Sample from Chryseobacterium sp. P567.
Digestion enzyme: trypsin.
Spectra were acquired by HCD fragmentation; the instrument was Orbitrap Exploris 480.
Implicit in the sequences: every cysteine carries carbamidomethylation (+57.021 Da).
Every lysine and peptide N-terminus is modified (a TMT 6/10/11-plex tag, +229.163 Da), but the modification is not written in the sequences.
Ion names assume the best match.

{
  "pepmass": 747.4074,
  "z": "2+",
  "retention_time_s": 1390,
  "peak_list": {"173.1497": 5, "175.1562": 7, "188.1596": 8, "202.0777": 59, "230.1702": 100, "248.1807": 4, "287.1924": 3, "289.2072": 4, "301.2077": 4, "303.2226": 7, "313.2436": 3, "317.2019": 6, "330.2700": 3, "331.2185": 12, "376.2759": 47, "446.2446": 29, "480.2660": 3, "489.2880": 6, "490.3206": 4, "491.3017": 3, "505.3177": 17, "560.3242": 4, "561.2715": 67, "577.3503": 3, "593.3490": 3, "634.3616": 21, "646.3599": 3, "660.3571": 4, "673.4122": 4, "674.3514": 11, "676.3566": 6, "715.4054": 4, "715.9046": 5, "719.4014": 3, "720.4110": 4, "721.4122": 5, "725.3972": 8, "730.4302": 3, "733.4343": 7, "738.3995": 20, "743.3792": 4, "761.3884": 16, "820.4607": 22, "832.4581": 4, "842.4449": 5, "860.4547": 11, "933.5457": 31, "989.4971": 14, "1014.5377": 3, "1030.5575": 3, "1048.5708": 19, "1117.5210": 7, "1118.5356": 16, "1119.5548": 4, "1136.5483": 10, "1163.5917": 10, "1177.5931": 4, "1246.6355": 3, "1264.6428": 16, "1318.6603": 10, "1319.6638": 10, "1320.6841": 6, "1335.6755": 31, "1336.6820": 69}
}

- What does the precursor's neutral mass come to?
  1492.800 Da, calculated as (m/z − 1.00728) × 2.

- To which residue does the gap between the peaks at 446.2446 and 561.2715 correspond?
  The observed gap, 115.0269, agrees with the residue mass of aspartate (D), 115.0269.

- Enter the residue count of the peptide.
  9 residues long.

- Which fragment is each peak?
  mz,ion
230.1702,cleaved tag
303.2226,a1
331.2185,b1
376.2759,y1
446.2446,b2
505.3177,y2
561.2715,b3
634.3616,y3
646.3599,a4
674.3514,b4
733.4343,y4
738.3995,prec-18^2+
743.3792,b5-18
761.3884,b5
820.4607,y5
832.4581,a6
842.4449,b6-18
860.4547,b6
933.5457,y6
989.4971,b7
1030.5575,y7-18
1048.5708,y7
1118.5356,b8
1163.5917,y8

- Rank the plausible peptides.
  TN(+0.98)DISVEEK
Match probability: 99%
Also possible: none

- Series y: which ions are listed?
  y1, y2, y3, y4, y5, y6, y7 and y8.

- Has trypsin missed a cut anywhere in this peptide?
  Count: 0.

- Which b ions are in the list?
  b1, b2, b3, b4, b5, b6, b7 and b8.